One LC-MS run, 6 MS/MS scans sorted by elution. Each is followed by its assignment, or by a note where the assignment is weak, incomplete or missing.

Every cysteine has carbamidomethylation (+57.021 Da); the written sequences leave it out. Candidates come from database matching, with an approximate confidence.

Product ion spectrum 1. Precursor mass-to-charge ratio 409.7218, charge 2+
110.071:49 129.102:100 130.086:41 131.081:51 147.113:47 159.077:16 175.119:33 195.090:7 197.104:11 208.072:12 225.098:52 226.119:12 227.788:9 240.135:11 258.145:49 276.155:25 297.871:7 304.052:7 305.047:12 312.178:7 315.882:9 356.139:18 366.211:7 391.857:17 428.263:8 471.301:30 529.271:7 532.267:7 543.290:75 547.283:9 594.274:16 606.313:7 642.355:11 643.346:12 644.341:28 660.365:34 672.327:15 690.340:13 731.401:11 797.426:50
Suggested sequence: SALRDEK
Est. probability: 99%
Competing matches: n/a
PTMs: none
Protein match: Acyl-coenzyme A thioesterase 2, mitochondrial (Acot2, Q9QYR9)
Protein positions: 77-83
Matched peaks: 147.113 y1; 276.155 y2; 547.283 y4; 660.365 y5; 731.401 y6; 366.211 y6^2; 159.077 b2; 428.263 b4; 543.290 b5; 672.327 b6; 129.102 y1-H2O; 130.086 y1-NH3; 258.145 y2-H2O; 529.271 y4-H2O; 642.355 y5-H2O; 643.346 y5-NH3; 131.081 a2

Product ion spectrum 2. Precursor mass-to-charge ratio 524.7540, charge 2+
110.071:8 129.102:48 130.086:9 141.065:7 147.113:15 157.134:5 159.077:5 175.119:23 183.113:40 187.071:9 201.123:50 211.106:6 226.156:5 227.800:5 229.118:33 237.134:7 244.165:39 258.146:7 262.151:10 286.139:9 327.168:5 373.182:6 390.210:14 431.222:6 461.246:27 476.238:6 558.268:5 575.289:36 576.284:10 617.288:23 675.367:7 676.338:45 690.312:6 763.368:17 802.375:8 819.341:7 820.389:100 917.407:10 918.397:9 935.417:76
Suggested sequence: LDGSTNAQSR
Est. probability: 99%
Competing matches: n/a
PTMs: none
Protein match: Transcriptional regulator ATRX (Atrx, Q61687)
Protein positions: 2069-2078
Matched peaks: 175.119 y1; 262.151 y2; 390.210 y3; 461.246 y4; 575.289 y5; 676.338 y6; 763.368 y7; 820.389 y8; 935.417 y9; 229.118 b2; 286.139 b3; 373.182 y3-NH3; 558.268 y5-NH3; 802.375 y8-H2O; 917.407 y9-H2O; 918.397 y9-NH3; 211.106 b2-H2O; 201.123 a2; 258.146 a3

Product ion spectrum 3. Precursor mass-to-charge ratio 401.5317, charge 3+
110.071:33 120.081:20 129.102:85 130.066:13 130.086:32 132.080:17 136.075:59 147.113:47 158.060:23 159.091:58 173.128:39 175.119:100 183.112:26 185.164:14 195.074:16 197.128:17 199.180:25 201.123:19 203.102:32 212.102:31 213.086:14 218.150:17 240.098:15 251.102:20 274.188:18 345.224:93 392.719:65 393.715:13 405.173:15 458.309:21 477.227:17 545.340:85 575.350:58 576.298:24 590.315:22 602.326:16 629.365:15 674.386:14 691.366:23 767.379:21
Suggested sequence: QVDYEVNAHK
Est. probability: 60%
Competing matches: n/a
Matched peaks: 147.113 y1; 129.102 y1-H2O; 130.086 y1-NH3; 110.071 H immonium; 136.075 Y immonium

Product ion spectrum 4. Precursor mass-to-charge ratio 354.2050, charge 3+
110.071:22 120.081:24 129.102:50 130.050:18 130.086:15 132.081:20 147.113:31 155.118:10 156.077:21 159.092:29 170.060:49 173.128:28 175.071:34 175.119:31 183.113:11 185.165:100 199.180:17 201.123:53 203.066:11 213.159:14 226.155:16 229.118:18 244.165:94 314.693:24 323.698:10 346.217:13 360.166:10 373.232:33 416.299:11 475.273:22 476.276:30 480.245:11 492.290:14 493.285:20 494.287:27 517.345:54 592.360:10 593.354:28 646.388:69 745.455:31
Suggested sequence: DSIVETLKR
Est. probability: 99%
Competing matches: n/a
PTMs: none
Protein match: ATP-dependent RNA helicase DHX29 (Dhx29, Q6PGC1)
Protein positions: 578-586
Matched peaks: 175.119 y1; 416.299 y3; 517.345 y4; 646.388 y5; 323.698 y5^2; 745.455 y6; 373.232 y6^2; 203.066 b2; 314.693 y5-H2O^2; 175.071 a2

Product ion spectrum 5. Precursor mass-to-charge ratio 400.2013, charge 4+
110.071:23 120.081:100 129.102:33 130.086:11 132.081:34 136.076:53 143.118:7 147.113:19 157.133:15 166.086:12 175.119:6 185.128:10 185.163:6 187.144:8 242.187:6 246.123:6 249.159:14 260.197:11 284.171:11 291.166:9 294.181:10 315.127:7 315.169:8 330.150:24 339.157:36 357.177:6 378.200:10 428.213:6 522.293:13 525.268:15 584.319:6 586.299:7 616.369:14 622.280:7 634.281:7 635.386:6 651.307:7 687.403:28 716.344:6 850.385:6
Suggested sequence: LEHQFNIDSMVHK
Est. probability: 70%
Competing matches: DSGPLFNTDYDILK (5%)
Another sequence also explains some of the peaks.
Matched peaks for the first candidate: 147.113 y1; 284.171 y2; 716.344 y6; 129.102 y1-H2O; 130.086 y1-NH3; 110.071 H immonium; 120.081 F immonium

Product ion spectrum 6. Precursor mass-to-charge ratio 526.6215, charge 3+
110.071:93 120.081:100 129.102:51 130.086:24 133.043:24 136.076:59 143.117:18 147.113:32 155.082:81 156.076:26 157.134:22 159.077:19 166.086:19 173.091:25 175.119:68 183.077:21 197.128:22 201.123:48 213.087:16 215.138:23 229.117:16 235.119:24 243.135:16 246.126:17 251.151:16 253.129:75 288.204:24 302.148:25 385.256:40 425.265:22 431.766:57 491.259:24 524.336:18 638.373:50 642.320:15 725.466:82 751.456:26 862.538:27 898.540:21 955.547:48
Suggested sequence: EAECILHGGLLPLR
Est. probability: 90%
Competing matches: n/a
PTMs: only the fixed ones
Protein match: Nesprin-2 (Syne2, Q6ZWQ0)
Protein positions: 2948-2961
Matched peaks: 175.119 y1; 288.204 y2; 385.256 y3; 725.466 y7; 862.538 y8; 431.766 y8^2; 183.077 b2-H2O; 173.091 a2; 110.071 H immonium; 133.043 C(cam) immonium

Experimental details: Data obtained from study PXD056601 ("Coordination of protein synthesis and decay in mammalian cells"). The material is from Mus musculus. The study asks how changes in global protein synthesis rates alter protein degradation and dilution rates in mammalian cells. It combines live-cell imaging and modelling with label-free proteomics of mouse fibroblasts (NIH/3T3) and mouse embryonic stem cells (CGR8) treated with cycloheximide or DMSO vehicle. Enzymatic digestion was performed using trypsin. Instrument: Orbitrap Exploris 480 (fragmentation by HCD).